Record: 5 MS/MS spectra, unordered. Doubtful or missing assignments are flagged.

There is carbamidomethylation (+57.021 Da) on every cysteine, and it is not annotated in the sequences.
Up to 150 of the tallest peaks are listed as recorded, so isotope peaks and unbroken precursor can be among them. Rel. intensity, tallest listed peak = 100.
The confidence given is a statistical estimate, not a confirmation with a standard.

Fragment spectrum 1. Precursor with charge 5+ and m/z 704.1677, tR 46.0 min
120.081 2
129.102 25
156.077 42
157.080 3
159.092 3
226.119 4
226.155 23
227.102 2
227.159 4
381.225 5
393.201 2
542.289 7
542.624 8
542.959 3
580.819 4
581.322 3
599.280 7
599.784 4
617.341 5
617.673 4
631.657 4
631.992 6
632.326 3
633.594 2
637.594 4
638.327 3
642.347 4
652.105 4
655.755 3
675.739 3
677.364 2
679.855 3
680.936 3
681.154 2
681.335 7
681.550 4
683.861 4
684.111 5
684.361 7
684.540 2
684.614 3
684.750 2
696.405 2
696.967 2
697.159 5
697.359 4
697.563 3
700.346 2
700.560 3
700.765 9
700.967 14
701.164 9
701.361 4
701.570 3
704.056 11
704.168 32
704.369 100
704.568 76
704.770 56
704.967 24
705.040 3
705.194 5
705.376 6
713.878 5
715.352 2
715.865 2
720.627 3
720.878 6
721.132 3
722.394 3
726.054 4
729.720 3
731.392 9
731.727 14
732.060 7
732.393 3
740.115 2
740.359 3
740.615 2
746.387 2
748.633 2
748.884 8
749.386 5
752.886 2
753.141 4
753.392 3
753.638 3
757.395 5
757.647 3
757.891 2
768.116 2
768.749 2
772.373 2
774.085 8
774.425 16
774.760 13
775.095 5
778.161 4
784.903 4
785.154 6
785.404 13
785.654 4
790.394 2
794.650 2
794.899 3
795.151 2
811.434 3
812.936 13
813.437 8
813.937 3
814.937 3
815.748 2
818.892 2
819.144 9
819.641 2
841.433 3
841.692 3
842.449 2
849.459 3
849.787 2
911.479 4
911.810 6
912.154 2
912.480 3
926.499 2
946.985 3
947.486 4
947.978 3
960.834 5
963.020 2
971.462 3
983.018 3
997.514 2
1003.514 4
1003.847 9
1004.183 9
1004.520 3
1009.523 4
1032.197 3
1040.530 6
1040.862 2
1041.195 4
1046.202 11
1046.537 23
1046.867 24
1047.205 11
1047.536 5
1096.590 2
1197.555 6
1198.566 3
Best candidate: DEWRPAERVTQKKPKDNLKPEGEFEQPKH (confidence 90%)
Modifications: none
Theoretical neutral mass: 3515.7910 Da
Explained intensity: 65%
Neutral mass: 3515.802 Da
Identified fragments: precursor^5 isotope 704.369, precursor^5 2nd isotope 704.568, precursor^5 3rd isotope 704.770, y1+ 156.077, precursor^5 704.168, b26+++ 2nd isotope 1046.867, b26+++ isotope 1046.537, b19+++ isotope 774.425, b18+++ isotope 731.727, precursor-NH3^5 isotope 700.967, y6+ 785.404, b13++ 812.936, b19+++ 2nd isotope 774.760, b26+++ 3rd isotope 1047.205, b26+++ 1046.202, b25+++ 2nd isotope 1004.183, precursor-NH3^5 700.765, precursor-NH3^5 2nd isotope 701.164, b25+++ isotope 1003.847, b18+++ 731.392, b13+++ isotope 542.624, b19+++ 774.085, b12++ 748.884, b13++ isotope 813.437, y10++ 599.280, b13+++ 542.289, b18+++ 2nd isotope 732.060, y16+++ isotope 631.992, y10+ 1197.555, b23+++ isotope 911.810, y3+ 381.225, b15+++ 617.341, b19+++ 3rd isotope 775.095, b12++ isotope 749.386, b23+++ 911.479, b15+++ isotope 617.673, precursor-NH3^5 3rd isotope 701.361, y16+++ 631.657, b25+++ 1003.514, y10++ isotope 599.784, y16++ isotope 947.486, b18+++ 3rd isotope 732.393, b13++ 2nd isotope 813.937, y8+ 971.462, b13+++ 2nd isotope 542.959, b25+++ 3rd isotope 1004.520, y16++ 946.985, y5+ 638.327, b16++ 983.018, y10+ isotope 1198.566, y1+ isotope 157.080, Imm-W 159.092, y16+++ 2nd isotope 632.326, b21+++ 849.459, precursor-H2O^5 700.560, Imm-F 120.081, internal-PKDNLK 696.405, y6++ 393.201, b18++ 1096.590, b21+++ isotope 849.787

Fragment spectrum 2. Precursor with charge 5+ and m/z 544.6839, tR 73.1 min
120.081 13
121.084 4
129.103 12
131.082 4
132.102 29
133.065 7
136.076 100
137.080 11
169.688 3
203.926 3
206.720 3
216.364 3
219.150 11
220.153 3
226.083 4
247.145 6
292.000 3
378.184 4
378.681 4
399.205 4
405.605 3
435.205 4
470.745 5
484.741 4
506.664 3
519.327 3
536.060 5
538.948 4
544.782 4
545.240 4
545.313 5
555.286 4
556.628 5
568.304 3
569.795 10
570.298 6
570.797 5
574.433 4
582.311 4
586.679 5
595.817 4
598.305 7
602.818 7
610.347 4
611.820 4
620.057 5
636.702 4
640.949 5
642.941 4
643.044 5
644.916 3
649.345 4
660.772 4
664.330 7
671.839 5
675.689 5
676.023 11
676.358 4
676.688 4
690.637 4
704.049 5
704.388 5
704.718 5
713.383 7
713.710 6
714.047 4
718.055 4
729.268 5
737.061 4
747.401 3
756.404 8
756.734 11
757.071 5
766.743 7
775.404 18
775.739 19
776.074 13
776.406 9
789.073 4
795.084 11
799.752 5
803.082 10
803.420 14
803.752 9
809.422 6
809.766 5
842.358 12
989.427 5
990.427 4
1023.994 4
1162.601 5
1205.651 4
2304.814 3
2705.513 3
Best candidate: DMRHSKNVGLGFKTPREAIEGTYI (confidence 90%)
Modifications: none
Theoretical neutral mass: 2718.3912 Da
Explained intensity: 48%
Neutral mass: 2718.383 Da
Identified fragments: Imm-Y 136.076, y1+ 132.102, b21+++ isotope 775.739, b21+++ 775.404, b21+++ 2nd isotope 776.074, Imm-F 120.081, Imm-Y isotope 137.080, b20+++ isotope 756.734, b18+++ isotope 676.023, b10++ 569.795, b21+++ 3rd isotope 776.406, b20+++ 756.404, b19+++ 713.383, b11++ 598.305, b10++ isotope 570.298, b20+++ 2nd isotope 757.071, b21++ 1162.601, b18+++ 675.689, b10++ 2nd isotope 570.797, b12++ 671.839, b18+++ 2nd isotope 676.358, b7++ 435.205, b11+++ 399.205, b8++ 484.741, b18+++ 3rd isotope 676.688, b6++ 378.184

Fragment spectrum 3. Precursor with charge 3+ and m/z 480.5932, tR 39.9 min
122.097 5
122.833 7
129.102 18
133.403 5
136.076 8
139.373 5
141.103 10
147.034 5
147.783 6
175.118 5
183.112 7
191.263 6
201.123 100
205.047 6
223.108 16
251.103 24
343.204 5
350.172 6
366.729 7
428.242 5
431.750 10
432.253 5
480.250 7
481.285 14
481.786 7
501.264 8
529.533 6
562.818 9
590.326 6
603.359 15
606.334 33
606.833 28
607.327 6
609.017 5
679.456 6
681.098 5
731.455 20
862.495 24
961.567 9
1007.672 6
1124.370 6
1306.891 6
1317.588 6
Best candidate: DISYVMKKRAQT (confidence 99%)
Modifications: none
Theoretical neutral mass: 1438.7602 Da
Explained intensity: 61%
Neutral mass: 1438.758 Da
Identified fragments: a2+ 201.123, y10++ 606.334, y10++ isotope 606.833, y7+ 862.495, internal-SY 251.103, y6+ 731.455, internal-SY-CO 223.108, y5+ 603.359, y7++ 431.750, y8+ 961.567, y9++ 562.818, Imm-Y 136.076, internal-SYV 350.172, y7++ isotope 432.253

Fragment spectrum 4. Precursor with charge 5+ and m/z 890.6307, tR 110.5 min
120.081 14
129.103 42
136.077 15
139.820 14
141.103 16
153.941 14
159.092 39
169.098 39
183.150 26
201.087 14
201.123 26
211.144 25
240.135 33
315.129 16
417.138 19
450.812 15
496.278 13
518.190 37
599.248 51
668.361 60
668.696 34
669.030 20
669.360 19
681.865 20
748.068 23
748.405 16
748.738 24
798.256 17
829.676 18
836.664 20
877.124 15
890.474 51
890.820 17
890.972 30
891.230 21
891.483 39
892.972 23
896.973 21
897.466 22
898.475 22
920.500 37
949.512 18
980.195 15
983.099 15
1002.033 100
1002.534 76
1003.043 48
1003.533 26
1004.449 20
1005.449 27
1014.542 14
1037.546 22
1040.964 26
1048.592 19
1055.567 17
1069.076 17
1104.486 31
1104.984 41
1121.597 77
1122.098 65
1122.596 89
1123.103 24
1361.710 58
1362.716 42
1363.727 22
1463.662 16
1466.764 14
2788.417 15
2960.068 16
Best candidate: DDWTVINKEKDMMDATNAEPAAPIGFNLPEEFQERVKIS (confidence 60%)
Neutral mass: 4448.117 Da
Identified fragments: y17++ 1002.033, y20++ 2nd isotope 1122.596, y20++ 1121.597, y17++ isotope 1002.534, y20++ isotope 1122.098, y17+++ 668.361, y11+ 1361.710, b5-H2O+ 599.248, y17++ 2nd isotope 1003.043, y11+ isotope 1362.716, b19++ isotope 1104.984, Imm-W 159.092, internal-PA 169.098, b4+ 518.190, y17+++ isotope 668.696, internal-PAA 240.135, b19++ 1104.486, y2-H2O+ 201.123, internal-PI-CO 183.150, internal-PI 211.144, y20++ 3rd isotope 1123.103, y20+++ 2nd isotope 748.738, y20+++ 748.068, y11+ 2nd isotope 1363.727, y18++ 1037.546, y15++ 896.973, b17++ 1004.449, y17+++ 2nd isotope 669.030, b3+ 417.138, y17+++ 3rd isotope 669.360, y20+++ isotope 748.405, internal-NAE 315.129, internal-PA-CO 141.103, Imm-F 120.081, internal-AE 201.087

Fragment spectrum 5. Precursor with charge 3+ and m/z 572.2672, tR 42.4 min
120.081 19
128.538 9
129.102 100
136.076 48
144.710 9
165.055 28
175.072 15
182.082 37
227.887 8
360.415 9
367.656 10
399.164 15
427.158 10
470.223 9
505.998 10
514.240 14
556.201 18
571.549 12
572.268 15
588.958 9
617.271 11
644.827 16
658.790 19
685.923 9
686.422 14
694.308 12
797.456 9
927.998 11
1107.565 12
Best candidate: DSSHEMYRVQTAKY (confidence 90%)
Modifications: none
Theoretical neutral mass: 1713.7781 Da
Explained intensity: 41%
Neutral mass: 1713.780 Da
Identified fragments: Imm-Y 136.076, y1+ 182.082, b11-H2O++ 658.790, b5+ 556.201, y10++ 644.827, precursor+++ 572.268, a2+ 175.072, a4+ 399.164, b12-H2O++ 694.308, b10++ 617.271, b4+ 427.158

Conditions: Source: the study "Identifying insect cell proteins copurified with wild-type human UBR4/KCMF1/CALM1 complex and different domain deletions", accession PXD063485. In terms of species, the sample is from Trichoplusia ni. Sample conditions: strain: High Five cells; material: purified recombinant human UBR4/KCMF1/CALM1 complex with copurified insect proteins; extract: HisTrap affinity and size-exclusion purification. Digest: Asp-N. Instrument and fragmentation method: Orbitrap Exploris 480, HCD.